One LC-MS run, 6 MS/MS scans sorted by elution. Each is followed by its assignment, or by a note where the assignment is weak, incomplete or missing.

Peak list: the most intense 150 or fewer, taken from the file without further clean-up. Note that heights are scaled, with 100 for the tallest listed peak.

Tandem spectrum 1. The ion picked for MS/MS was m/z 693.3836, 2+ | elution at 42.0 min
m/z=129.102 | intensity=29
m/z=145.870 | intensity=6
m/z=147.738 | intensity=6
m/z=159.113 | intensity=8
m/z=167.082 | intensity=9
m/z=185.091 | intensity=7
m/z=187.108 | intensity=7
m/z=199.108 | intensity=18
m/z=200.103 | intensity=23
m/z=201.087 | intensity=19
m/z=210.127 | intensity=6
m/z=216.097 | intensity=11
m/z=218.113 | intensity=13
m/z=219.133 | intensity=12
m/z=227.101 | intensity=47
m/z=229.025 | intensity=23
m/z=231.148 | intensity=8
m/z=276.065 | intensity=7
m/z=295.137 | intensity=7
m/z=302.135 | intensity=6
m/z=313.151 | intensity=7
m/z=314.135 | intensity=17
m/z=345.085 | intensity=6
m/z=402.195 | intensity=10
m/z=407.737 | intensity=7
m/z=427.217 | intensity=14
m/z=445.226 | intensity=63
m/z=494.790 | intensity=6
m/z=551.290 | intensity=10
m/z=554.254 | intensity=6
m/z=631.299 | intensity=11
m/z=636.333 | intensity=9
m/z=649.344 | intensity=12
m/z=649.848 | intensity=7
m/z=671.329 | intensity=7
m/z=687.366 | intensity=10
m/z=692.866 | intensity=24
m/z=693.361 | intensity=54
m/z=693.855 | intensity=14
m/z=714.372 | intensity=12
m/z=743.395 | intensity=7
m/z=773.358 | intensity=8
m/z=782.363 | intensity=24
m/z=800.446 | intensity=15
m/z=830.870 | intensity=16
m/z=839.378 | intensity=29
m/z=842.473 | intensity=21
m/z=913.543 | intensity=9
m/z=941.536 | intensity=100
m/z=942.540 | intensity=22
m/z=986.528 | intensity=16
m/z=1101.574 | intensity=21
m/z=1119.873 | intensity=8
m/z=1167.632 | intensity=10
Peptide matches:
1) KVKDQGSVVPESL, probability 90%
Fragment ions: 219.133 y(2); 314.135 int. PES; 427.217 y(4)-H2O; 445.226 y(4); 743.395 b(7); 842.473 b(8); 913.543 a(9); 941.536 b(9); 942.540 b(9) isotope; 1167.632 b(11)

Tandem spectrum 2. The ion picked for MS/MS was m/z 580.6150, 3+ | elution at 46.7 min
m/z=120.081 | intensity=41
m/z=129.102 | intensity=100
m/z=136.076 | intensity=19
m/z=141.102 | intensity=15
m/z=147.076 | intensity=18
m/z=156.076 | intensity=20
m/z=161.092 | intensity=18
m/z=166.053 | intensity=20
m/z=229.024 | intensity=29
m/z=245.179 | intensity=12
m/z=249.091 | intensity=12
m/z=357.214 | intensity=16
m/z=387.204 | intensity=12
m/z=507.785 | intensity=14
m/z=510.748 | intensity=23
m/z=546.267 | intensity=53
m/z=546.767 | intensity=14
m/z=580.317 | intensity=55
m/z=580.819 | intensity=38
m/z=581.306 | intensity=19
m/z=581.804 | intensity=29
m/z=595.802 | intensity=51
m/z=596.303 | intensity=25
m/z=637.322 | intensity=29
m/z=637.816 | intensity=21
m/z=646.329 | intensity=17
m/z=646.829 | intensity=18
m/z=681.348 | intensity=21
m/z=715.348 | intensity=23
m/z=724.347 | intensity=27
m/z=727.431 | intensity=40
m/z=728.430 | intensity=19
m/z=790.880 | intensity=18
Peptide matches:
1) KMDENRFVAVTSSNAA, probability 90%
Fragment ions: 120.081 imm. F; 161.092 y(2); 510.748 b(8)^2; 546.267 b(9)^2; 546.767 b(9)^2 isotope; 595.802 b(10)^2; 596.303 b(10)^2 isotope; 637.322 b(11)-H2O^2; 637.816 b(11)-NH3^2; 646.329 b(11)^2; 646.829 b(11)^2 isotope; 724.347 b(13)-H2O^2

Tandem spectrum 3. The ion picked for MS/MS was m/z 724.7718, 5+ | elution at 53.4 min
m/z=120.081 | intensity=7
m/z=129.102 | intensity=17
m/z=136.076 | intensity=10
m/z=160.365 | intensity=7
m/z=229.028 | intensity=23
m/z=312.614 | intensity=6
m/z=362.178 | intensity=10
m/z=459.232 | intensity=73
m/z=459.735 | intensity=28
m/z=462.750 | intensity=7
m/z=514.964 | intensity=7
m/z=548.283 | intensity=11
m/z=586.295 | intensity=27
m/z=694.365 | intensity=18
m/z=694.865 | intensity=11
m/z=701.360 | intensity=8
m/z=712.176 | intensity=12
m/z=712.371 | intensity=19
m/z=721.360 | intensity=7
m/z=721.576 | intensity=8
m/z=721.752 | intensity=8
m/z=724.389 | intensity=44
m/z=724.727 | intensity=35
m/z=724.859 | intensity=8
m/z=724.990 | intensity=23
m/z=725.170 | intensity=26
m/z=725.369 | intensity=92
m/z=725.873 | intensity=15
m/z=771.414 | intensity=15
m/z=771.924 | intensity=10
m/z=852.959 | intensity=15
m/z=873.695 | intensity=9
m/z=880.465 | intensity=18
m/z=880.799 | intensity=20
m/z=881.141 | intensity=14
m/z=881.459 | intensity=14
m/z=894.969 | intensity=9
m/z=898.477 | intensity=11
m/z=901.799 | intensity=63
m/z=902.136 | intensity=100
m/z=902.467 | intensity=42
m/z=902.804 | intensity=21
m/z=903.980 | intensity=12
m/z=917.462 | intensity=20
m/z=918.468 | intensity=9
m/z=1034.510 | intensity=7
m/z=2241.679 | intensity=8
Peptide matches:
1) KGADRSTSQRIEVLYTPTAM[Oxidation]IRPDPPHPREGQ, probability 60%
Fragment ions: 120.081 b(3)-H2O^2; 136.076 imm. Y; 362.178 y(6)^2; 459.232 y(8)^2; 459.735 y(8)^2 isotope; 586.295 y(5); 721.360 precursor-NH3^5; 771.414 b(14)^2; 852.959 b(15)^2; 894.969 b(16)-NH3^2; 901.799 b(24)^3; 902.136 b(24)^3 isotope; 902.467 b(24)^3 2nd isotope; 902.804 b(24)^3 3rd isotope; 917.462 y(8); 918.468 y(8) isotope

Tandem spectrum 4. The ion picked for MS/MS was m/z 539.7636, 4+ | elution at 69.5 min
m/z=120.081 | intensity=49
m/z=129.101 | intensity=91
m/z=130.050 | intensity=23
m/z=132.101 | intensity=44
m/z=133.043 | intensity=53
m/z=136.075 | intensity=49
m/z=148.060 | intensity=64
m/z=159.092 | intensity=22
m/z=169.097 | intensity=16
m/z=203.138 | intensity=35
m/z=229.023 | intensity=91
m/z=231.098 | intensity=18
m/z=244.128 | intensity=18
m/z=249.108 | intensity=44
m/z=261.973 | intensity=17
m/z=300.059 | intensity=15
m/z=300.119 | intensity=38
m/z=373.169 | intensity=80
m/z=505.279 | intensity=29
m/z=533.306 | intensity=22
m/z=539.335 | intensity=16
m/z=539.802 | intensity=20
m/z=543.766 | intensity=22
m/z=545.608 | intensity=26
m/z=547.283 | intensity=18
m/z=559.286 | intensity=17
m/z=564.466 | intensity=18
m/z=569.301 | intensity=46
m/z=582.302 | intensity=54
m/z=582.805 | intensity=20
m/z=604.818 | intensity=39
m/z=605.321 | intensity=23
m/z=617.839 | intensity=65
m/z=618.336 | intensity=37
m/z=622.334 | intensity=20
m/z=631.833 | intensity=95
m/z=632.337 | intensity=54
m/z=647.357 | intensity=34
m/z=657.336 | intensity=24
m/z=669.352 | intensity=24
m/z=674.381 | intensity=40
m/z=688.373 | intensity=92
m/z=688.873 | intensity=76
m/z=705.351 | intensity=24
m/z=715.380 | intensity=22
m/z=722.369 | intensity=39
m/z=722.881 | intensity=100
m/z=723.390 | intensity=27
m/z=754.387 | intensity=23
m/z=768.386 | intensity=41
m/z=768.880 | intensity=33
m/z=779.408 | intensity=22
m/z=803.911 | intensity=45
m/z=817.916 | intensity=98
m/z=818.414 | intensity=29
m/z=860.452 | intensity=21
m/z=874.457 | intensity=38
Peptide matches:
1) KEDPRSFYERGVAVLC[Carbamidomethyl]TE, probability 90%
Fragment ions: 120.081 imm. F; 130.050 y(1)-H2O; 133.043 imm. C(cam); 136.075 imm. Y; 148.060 y(1); 231.098 y(2)-H2O; 249.108 y(2); 373.169 b(3); 545.608 b(14)^3; 768.386 b(13)^2; 817.916 b(14)^2; 818.414 b(14)^2 isotope; 874.457 b(15)^2

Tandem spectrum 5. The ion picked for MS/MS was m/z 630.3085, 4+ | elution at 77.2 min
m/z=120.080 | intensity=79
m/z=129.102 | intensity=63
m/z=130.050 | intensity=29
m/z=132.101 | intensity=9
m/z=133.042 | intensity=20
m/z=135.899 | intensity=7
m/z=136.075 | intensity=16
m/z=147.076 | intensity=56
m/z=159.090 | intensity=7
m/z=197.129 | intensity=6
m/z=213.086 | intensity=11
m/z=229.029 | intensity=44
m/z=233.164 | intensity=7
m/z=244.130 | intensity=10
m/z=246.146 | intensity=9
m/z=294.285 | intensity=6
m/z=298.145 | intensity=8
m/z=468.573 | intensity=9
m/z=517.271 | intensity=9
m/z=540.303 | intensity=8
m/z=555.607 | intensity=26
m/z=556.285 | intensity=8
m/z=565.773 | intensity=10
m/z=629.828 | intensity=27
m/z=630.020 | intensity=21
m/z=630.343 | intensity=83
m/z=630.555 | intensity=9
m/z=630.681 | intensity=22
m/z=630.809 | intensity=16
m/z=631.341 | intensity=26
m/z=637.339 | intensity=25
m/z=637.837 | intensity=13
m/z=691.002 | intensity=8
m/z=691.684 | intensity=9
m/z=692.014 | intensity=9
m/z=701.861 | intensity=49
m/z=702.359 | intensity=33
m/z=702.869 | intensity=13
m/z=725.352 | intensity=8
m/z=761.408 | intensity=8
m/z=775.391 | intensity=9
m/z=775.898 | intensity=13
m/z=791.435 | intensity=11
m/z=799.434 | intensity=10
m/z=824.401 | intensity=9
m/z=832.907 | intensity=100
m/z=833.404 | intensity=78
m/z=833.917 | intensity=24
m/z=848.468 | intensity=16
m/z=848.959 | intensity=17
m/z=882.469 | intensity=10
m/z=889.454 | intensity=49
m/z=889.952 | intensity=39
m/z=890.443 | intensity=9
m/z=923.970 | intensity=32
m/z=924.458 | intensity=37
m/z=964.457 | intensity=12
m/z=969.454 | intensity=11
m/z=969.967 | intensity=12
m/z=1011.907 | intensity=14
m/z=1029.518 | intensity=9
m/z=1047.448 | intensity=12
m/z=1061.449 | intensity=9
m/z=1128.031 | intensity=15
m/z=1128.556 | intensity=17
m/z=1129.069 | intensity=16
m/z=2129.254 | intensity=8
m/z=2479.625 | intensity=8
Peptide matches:
1) KRGGQALRDAGYEFDIC[Carbamidomethyl]FTSVQ, probability 90%
Fragment ions: 120.080 imm. F; 130.050 y(1)-NH3; 133.042 imm. C(cam); 136.075 imm. Y; 147.076 y(1); 246.146 y(2); 517.271 b(14)^3; 555.607 b(15)^3; 637.339 b(12)^2; 637.837 b(12)^2 isotope; 701.861 b(13)^2; 702.359 b(13)^2 isotope; 775.391 b(14)^2; 775.898 b(14)^2 isotope; 824.401 b(15)-NH3^2; 832.907 b(15)^2; 833.404 b(15)^2 isotope; 889.454 b(16)^2; 889.952 b(16)^2 isotope; 969.454 b(17)^2; 1128.031 b(20)-H2O^2

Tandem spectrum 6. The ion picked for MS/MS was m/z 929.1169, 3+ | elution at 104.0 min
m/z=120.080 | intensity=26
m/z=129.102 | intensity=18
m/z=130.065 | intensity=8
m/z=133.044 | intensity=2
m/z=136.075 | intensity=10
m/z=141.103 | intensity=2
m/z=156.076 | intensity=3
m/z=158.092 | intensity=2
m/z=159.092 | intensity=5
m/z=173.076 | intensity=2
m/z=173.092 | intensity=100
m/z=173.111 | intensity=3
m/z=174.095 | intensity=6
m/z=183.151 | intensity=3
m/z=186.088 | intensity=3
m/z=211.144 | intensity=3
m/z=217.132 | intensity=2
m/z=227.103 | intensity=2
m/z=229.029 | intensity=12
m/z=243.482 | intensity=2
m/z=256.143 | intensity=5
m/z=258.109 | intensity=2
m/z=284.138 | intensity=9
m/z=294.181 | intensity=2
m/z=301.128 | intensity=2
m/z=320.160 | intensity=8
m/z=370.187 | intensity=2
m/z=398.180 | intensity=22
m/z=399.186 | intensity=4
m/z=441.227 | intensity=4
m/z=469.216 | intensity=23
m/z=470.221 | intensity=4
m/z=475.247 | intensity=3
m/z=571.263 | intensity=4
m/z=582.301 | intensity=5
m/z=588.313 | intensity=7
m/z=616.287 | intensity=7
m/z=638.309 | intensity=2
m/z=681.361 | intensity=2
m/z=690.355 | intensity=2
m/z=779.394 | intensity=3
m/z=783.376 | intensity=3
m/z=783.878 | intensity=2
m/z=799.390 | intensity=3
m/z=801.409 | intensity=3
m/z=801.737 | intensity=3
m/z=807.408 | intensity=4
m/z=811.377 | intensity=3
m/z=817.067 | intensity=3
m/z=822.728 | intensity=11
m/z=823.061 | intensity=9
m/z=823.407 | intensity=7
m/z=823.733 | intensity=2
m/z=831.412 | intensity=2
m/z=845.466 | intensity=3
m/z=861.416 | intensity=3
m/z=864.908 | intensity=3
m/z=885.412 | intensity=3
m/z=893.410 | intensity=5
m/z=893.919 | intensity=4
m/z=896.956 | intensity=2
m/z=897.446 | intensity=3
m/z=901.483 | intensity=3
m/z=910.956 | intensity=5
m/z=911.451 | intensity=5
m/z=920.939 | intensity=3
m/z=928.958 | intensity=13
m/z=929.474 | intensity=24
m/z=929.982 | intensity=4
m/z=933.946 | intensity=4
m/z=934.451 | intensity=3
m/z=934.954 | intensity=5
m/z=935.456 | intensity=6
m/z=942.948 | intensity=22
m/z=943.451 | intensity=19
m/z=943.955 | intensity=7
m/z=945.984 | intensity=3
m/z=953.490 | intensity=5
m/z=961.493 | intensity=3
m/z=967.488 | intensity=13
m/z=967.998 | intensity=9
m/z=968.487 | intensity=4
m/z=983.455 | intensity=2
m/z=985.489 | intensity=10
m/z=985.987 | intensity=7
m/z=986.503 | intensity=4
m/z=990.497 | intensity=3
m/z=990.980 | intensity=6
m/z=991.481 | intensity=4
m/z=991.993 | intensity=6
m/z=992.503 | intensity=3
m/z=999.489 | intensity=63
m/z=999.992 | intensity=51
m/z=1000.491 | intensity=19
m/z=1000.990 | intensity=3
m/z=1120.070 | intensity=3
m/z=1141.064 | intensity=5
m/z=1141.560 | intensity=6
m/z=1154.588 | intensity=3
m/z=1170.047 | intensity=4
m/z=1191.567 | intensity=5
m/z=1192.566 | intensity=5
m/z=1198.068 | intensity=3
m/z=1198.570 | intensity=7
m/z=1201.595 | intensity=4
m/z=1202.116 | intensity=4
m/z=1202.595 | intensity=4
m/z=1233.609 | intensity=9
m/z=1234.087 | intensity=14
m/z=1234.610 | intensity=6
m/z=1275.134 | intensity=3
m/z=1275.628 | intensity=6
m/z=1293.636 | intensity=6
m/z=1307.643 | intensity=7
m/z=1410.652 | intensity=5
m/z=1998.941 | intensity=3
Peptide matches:
1) KTSASIGSLC[Carbamidomethyl]ADARM[Oxidation]YGVLPWNAFPG, probability 99%
Fragment ions: 120.080 imm. F; 133.044 imm. C(cam); 136.075 imm. Y; 158.092 int. NA-CO; 159.092 b(3)^2; 173.092 y(2); 174.095 y(2) isotope; 186.088 int. NA; 211.144 int. LP; 256.143 int. PW-CO; 258.109 int. ADA; 284.138 int. PW; 301.128 int. WN; 320.160 y(3); 398.180 int. PWN; 399.186 int. PWN isotope; 469.216 int. PWNA; 470.221 int. PWNA isotope; 475.247 b(5); 616.287 int. PWNAF; 783.376 b(15)^2; 783.878 b(15)^2 isotope; 845.466 b(9); 864.908 b(16)^2; 893.410 b(17)^2; 893.919 b(17)^2 isotope; 933.946 b(18)-H2O^2; 934.451 b(18)-H2O^2 isotope; 934.954 b(18)-H2O^2 2nd isotope; 935.456 b(18)-H2O^2 3rd isotope; 942.948 b(18)^2; 943.451 b(18)^2 isotope; 943.955 b(18)^2 2nd isotope; 990.497 b(19)-H2O^2; 990.980 b(19)-NH3^2; 991.481 b(19)-NH3^2 isotope; 999.489 b(19)^2; 999.992 b(19)^2 isotope; 1000.491 b(19)^2 2nd isotope; 1000.990 b(19)^2 3rd isotope; 1141.064 b(21)^2; 1141.560 b(21)^2 isotope; 1191.567 b(12); 1192.566 b(12) isotope; 1198.068 b(22)^2; 1198.570 b(22)^2 isotope; 1233.609 b(23)^2

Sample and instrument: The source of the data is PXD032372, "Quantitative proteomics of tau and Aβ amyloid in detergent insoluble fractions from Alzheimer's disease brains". organism=Homo sapiens. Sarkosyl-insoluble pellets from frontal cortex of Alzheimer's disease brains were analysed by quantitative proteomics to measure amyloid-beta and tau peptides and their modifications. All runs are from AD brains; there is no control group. 1% sarkosyl extraction of frontal cortex, 100,000g pellet, trypsin or Lys-N digestion, stable isotope labelled standards, label-free LC-MS/MS on Orbitrap. Conditions of this sample: material: frontal cortex; clinical group: Alzheimer's disease. The peptides come from proteins digested with Lys-N. Fragmentation was carried out by HCD, with Orbitrap Eclipse as the instrument.